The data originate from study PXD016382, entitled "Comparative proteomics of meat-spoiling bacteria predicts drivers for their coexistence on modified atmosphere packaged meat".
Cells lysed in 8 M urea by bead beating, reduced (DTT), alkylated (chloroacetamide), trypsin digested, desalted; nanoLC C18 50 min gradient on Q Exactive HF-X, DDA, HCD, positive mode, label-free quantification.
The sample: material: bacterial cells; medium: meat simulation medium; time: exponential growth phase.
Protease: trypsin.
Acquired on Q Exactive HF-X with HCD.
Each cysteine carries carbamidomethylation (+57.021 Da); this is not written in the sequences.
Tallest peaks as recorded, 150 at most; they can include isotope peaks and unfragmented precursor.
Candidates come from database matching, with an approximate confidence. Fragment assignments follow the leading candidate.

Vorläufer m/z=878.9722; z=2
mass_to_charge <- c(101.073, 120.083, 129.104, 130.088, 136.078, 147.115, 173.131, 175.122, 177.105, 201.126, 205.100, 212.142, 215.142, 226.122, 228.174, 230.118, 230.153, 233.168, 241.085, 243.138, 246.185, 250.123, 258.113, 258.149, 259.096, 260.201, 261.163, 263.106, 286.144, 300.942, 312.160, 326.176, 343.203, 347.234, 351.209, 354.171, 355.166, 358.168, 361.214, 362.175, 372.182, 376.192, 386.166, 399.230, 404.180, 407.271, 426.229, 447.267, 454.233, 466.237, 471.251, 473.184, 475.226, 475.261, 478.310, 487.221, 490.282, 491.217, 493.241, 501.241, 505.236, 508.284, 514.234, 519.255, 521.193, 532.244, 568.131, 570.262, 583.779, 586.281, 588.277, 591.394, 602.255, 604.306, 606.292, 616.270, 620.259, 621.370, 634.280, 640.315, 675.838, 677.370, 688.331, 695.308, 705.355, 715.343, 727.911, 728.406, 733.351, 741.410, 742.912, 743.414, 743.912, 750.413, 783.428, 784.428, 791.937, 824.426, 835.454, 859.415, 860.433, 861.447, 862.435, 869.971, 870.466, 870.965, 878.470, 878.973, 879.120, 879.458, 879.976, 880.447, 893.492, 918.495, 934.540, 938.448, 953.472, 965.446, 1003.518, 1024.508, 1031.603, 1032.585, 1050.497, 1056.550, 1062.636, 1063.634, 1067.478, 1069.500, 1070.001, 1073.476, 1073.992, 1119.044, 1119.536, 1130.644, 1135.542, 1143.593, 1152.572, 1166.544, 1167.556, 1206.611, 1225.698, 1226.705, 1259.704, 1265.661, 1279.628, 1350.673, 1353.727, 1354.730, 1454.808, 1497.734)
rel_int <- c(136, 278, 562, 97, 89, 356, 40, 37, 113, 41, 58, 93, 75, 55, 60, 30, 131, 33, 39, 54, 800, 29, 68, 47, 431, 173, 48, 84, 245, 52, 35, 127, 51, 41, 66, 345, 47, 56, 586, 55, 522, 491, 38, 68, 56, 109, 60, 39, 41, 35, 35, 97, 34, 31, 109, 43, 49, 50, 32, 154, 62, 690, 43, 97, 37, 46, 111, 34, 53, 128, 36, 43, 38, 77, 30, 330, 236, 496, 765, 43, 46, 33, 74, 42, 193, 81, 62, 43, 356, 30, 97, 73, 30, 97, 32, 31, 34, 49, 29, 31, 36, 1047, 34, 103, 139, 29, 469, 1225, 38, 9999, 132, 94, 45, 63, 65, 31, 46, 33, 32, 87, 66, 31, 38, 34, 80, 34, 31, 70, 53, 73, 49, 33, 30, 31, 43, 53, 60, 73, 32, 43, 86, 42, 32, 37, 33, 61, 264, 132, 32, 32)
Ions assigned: 147.115 is y1; 260.201 is y2; 407.271 is y3; 478.310 is y4; 591.394 is y5; 934.540 is y8; 1062.636 is y9; 1225.698 is y10; 1454.808 is y12; 727.911 is y12++; 791.937 is y13++; 835.454 is y14++; 404.180 is b4; 532.244 is b5; 695.308 is b6; 1067.478 is b9; 1166.544 is b10; 583.779 is b10++; 1279.628 is b11; 640.315 is b11++; 1350.673 is b12; 675.838 is b12++; 1497.734 is b13; 129.104 is y1-H2O; 130.088 is y1-NH3; 783.428 is y13-NH3++; 514.234 is b5-H2O; 869.971 is precursor-H2O++; 870.466 is precursor-NH3++; 878.973 is precursor++; 101.073 is imm Q; 120.083 is imm F; 136.078 is imm Y; 728.406 is y12++ isotope; 870.965 is precursor-NH3++ isotope; 1063.634 is y9 isotope; 1167.556 is b10 isotope; 1226.705 is y10 isotope
Best candidate: SSQTQYKDEVIAFLK 99%
Modifications: none; Molecular formula: C79H125N19O26; Intensity explained: 16%; Bonds covered: 13 of 14; From protein: Ribonuclease R (rnr, A0A1D2JW07); Location: 2-16; Species: Brochothrix thermosphacta; Stretches of unproven order: D8-E9
Further peaks fit a co-eluting peptide: EISYIQAEGFSSGELK [z=2] - 243.138 is b2; 824.426 is y8; 953.472 is y9; 1024.508 is y10; 1152.572 is y11; 1265.661 is y12